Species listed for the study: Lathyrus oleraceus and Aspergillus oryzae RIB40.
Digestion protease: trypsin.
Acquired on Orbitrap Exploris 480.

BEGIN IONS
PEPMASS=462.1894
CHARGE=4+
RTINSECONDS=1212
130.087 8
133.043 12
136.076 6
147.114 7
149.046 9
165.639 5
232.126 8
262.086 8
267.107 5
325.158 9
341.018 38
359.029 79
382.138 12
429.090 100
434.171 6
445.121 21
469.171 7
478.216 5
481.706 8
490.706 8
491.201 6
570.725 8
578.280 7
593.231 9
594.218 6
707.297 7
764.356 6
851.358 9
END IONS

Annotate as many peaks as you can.
147.114 = y1, 232.126 = y3^2, 578.280 = y4, 325.158 = y5^2, 851.358 = y7, 490.706 = y8^2, 570.725 = y9^2, 382.138 = b3, 593.231 = b5, 130.087 = y1-NH3, 481.706 = y8-H2O^2, 133.043 = imm C(cam)

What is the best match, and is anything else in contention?
DEHPNLC(+57.02)ESDADC(+57.02)RK, very strong

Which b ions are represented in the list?
b3 and b5.

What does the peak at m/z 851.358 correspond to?
The peak at m/z 851.358 is y7: the last 7 residues (SDADCRK), charge 1+.

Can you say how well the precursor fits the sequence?
From the calculated m/z, 462.1927, an error of -7.2 ppm follows.